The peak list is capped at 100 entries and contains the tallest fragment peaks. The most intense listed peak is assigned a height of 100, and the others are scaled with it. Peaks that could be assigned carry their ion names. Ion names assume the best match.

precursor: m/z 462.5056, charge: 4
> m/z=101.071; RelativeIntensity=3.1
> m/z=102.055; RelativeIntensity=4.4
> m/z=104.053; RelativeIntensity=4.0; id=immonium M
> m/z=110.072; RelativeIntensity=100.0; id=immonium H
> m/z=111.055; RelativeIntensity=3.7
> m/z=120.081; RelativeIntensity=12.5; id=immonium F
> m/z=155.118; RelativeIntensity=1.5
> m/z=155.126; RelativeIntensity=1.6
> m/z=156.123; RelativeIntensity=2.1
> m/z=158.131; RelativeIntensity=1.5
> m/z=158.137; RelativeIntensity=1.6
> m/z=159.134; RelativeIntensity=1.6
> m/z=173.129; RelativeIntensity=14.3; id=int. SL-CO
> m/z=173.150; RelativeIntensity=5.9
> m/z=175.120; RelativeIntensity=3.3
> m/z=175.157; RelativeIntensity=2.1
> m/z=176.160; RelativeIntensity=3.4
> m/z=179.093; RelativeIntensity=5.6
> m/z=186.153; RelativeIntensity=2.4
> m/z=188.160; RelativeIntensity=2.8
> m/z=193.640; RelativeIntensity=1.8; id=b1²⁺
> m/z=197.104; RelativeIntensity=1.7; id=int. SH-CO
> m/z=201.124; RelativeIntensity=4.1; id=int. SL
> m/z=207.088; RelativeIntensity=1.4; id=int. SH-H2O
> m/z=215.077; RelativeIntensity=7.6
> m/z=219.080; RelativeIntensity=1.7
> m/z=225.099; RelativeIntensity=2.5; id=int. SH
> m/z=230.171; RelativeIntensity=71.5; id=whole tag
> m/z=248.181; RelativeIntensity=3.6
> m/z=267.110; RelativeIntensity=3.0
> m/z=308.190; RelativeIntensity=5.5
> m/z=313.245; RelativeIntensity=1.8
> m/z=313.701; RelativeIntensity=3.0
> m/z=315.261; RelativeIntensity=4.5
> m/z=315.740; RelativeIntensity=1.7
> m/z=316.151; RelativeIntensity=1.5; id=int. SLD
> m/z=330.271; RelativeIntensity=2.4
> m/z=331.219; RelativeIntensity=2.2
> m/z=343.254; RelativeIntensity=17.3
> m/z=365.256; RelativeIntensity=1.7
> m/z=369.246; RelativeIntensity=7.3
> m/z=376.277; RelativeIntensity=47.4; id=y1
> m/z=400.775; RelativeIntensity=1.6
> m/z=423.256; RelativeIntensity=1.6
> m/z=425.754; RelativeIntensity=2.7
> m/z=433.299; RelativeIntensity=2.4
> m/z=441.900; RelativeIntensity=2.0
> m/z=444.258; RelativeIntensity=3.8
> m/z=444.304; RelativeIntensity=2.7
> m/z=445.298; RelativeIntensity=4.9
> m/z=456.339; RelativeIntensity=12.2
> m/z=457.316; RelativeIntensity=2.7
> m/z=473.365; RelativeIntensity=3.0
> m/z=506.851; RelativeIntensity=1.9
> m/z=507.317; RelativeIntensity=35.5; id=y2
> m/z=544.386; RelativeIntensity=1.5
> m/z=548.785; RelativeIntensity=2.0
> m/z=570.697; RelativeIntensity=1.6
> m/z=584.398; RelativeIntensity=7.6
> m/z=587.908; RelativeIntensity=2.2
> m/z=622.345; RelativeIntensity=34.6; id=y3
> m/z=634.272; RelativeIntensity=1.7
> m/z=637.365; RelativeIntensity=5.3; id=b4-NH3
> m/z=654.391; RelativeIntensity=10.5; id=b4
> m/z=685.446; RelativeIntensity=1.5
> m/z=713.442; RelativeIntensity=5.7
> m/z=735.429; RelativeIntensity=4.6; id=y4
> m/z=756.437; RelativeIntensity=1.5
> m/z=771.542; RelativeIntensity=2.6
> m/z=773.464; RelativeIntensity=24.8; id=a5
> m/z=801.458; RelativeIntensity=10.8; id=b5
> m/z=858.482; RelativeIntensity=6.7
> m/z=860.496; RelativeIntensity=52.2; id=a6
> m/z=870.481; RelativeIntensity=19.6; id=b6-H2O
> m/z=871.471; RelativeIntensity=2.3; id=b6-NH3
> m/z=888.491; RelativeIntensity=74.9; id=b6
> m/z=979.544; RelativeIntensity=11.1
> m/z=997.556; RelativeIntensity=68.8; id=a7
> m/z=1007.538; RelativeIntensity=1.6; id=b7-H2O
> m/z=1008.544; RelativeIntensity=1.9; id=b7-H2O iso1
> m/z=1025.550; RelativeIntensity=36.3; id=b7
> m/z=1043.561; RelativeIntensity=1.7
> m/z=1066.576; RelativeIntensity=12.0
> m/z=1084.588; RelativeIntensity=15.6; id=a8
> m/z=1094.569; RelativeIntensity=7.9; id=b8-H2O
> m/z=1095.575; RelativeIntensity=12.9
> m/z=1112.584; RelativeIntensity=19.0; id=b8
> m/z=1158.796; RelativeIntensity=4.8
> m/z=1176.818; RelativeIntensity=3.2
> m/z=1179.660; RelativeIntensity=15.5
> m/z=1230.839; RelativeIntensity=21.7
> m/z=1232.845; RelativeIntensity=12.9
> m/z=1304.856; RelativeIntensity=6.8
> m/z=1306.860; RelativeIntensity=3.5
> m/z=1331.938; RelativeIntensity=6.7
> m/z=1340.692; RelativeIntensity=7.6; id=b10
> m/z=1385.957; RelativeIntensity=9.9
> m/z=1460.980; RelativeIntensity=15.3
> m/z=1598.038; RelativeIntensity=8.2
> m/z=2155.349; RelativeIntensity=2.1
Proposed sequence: [TMT6plex]-RPGNFSHSLDMK[TMT6plex] (prob. 99%)
Modifications: a TMT 6/10/11-plex tag on the N-terminus and a TMT 6/10/11-plex tag on K12
Molecular formula: C75[13C]8H133N21[15N]2O22S
Theoretical neutral mass: 1845.9925 Da
Matched intensity: 68%
Precursor neutral mass: 1845.993 Da

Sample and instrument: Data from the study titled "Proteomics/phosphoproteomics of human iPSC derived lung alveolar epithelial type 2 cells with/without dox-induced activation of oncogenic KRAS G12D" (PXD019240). Sample: Homo sapiens. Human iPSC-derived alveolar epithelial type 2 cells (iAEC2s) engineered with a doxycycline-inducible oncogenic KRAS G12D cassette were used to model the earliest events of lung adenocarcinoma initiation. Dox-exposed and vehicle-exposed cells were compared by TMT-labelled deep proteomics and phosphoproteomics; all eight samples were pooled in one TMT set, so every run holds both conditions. Sample details: strain: iPSC line with NKX2-1 GFP and SFTPC tdTomato reporters; material: iPSC-derived alveolar epithelial type 2 cells; genotype: doxycycline-inducible KRAS G12D in AAVS1; extract: whole proteome; tmt mix: doxycycline vs vehicle. Cleavage enzyme: trypsin. The spectra were recorded on Q Exactive HF-X. Processing: isotope clusters collapsed and converted to charge 1; other peaks left as measured.